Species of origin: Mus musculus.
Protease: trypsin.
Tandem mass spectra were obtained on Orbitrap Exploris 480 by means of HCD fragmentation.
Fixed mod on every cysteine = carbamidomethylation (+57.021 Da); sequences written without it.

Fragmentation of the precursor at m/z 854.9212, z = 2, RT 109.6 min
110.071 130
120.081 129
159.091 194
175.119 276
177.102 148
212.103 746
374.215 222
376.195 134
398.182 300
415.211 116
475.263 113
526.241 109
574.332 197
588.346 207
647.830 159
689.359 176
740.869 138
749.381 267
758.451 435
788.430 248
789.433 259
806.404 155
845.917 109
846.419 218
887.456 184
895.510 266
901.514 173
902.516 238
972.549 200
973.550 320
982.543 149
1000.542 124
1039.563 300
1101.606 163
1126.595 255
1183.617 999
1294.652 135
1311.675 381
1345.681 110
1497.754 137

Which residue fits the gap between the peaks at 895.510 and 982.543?
A residue mass of 87.032, that of serine (S), matches the observed gap of 87.033.

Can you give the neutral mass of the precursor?
First m/z − 1.00728, then × 2: 1707.828 Da.

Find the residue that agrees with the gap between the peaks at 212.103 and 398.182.
The observed gap, 186.079, agrees with the residue mass of tryptophan (W), 186.079.

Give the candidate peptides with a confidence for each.
* PNWQGSGSHGLTIAQR | probable, 90%

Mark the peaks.
  1183.617 y12
  212.103 b2
  758.451 y7
  1311.675 y13
  398.182 b3
  1039.563 y10
  175.119 y1
  749.381 y14^2
  895.510 y8
  1126.595 y11
  374.215 y3
  846.419 parent-NH3^2
  588.346 y5
  159.091 immonium W
  647.830 y13-NH3^2
  806.404 y15^2
  982.543 y9
  740.869 y14-NH3^2
  1497.754 y14
  1294.652 y13-NH3
  110.071 immonium H
  526.241 b4
  845.917 parent-H2O^2